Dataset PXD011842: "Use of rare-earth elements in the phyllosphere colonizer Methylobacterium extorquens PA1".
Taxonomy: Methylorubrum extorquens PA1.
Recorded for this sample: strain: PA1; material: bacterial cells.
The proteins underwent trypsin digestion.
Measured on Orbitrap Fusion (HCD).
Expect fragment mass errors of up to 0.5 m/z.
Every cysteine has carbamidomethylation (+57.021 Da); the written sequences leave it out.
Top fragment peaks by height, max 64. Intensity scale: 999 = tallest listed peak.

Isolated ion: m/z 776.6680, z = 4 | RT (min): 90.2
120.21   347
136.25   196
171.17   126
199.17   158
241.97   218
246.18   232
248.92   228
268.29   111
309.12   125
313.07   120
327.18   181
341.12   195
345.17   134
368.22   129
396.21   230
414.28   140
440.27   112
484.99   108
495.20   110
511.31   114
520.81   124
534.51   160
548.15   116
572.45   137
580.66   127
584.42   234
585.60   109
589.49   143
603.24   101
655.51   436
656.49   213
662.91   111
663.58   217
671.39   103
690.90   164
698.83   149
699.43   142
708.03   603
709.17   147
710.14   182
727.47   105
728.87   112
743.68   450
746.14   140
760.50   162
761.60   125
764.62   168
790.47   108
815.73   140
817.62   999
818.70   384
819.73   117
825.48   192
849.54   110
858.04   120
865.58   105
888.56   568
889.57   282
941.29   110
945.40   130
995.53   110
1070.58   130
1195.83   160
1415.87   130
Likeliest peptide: VAAATGLAPENVTFIYAPTQSLAGSTQVVAR
How sure: 99%
Competing matches: none
Intensity explained: 56% | Backbone bonds with an ion: 16 of 30 | Organism: Methylorubrum extorquens | Neutral mass: 3102.643 Da | Order not shown by the fragments: V1-A2, G6-L7, P9-N11, V12-T13, F14-I15, P18-L22, S25-T26, Q27-V28, A30-R31
Explained peaks:
- 246.18: y2+
- 345.17: y3+
- 572.45: y5+
- 760.50: y7+
- 817.62: y8+
- 888.56: y9+
- 708.03: y14++
- 743.68: y15++
- 171.17: b2+
- 313.07: b4+
- 414.28: b5+
- 584.42: b7+
- 655.51: b8+
- 995.53: b11+
- 1195.83: b13+
- 728.87: b15++
- 327.18: y3-H2O+
- 1070.58: y11-H2O+
- 396.21: b5-H2O+
- 120.21: imm F
- 136.25: imm Y
- 585.60: b7+ iso1
- 656.49: b8+ iso1
- 818.70: y8+ iso1
- 889.57: y9+ iso1